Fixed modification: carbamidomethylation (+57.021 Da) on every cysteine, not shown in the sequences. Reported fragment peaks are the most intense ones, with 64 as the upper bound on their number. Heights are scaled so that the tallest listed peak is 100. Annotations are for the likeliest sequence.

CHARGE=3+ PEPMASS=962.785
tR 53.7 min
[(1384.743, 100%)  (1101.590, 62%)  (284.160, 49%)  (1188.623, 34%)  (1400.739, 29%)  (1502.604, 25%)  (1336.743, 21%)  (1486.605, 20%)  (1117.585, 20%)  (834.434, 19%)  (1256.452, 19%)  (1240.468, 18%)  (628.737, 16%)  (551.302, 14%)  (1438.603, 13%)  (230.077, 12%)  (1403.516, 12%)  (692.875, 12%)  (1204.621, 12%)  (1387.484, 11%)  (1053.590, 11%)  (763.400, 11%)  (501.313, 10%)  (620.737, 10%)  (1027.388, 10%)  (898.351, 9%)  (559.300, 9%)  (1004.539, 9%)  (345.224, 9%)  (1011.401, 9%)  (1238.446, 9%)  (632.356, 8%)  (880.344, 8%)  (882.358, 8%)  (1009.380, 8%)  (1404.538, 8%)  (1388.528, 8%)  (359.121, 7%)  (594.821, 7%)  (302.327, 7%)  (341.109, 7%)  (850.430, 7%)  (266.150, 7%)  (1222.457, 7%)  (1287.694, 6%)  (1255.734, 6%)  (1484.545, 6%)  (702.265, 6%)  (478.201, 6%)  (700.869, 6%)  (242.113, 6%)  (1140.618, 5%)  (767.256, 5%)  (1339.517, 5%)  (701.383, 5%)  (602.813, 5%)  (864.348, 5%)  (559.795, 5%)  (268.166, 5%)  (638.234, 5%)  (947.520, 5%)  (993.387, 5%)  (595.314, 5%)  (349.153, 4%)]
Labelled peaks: int(GGD) (230.077), int(SPG) (242.113), int(PVS-18) (266.150), int(PGL) (268.166), int(PVS) (284.160), y3 (345.224), int(EGGD) (359.121), b5 (478.201), y5 (501.313), y11^2 (551.302), y12^2 (594.821), b12^2 (628.737), y6 (632.356), b6 (638.234), y14^2 (692.875), b13^2 (702.265), y7 (763.400), b7-18 (767.256), y8 (834.434), b8-18 (880.344), b8 (898.351), y9 (947.520), y10 (1004.539), b9-18 (1009.380), b9 (1027.388), y11 (1101.590), y12 (1188.623), b12-18 (1238.446), b12 (1256.452), y13 (1287.694), y14 (1384.743), b13 (1403.516), b14-64 (1438.603), b14 (1502.604)
Peptide matches:
1. EGGPHCM[Oxidation]LEGGDFVPVSPGLAMMGVGLR, firm
Modifications: oxidation on M7
Calculated mass: 2885.3333 Da
Bond coverage: 17 of 27
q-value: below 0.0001
Measured neutral mass: 2885.333 Da
Order not fixed by the main ion series: E1-H5, M7-L8, G10-D12, G24-V25, G26-R28

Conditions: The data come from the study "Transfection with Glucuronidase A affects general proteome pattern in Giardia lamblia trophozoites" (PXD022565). The origin of the sample is Giardia duodenalis assemblage B. Trophozoite pellets lysed in 8 M urea, reduced, alkylated, acetone precipitated, trypsin digested; 500 ng injected in triplicate on EASY-nLC 1000 C18 60 min gradient, Q Exactive HF, top-15 data-dependent acquisition. Experimental condition: strain: WBC6; material: trophozoites; genotype: wild type (untransfected); medium: modified TYI-S-33. The digest was prepared with trypsin. Acquisition: HCD on Q Exactive HF.